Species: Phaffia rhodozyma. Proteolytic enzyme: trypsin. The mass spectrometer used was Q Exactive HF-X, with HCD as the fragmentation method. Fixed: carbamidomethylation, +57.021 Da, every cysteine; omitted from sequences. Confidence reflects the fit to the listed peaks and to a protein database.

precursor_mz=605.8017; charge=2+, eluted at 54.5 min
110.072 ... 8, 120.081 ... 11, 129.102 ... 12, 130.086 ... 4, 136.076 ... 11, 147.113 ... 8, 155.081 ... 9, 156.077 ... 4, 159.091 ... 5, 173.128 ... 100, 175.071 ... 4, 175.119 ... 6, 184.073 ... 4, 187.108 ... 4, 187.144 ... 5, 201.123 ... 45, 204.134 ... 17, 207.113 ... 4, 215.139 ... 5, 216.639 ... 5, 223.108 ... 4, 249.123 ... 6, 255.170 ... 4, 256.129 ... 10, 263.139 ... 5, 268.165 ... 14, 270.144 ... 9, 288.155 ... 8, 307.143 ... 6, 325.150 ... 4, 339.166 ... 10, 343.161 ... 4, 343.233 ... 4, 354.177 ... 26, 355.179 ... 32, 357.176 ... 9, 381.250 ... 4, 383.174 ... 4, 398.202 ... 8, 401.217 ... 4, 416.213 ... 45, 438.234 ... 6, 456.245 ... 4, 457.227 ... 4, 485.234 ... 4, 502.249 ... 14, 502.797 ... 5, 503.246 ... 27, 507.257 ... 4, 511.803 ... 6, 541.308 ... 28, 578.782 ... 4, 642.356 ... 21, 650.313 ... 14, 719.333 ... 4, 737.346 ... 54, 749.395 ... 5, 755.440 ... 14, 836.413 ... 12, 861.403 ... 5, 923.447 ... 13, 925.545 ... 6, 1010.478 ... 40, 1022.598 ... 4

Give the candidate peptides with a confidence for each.
SLSSVSFSPDGK
Match confidence: confident
Not ruled out: none found

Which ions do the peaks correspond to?
147.113 y1, 204.134 y2, 416.213 y4, 503.246 y5, 650.313 y6, 737.346 y7, 836.413 y8, 923.447 y9, 1010.478 y10, 201.123 b2, 288.155 b3, 129.102 y1-H2O, 130.086 y1-NH3, 187.108 y2-NH3, 398.202 y4-H2O, 485.234 y5-H2O, 719.333 y7-H2O, 270.144 b3-H2O, 357.176 b4-H2O, 456.245 b5-H2O, 173.128 a2, 175.071 int SS, 120.081 immonium F
Probable second peptide in the scan: TSPGLLTPPTAR (2+, m/z 605.84): 175.119 y1, 343.161 b4, 541.308 y5, 642.356 y6, 755.440 y7, 925.545 y9, 1022.598 y10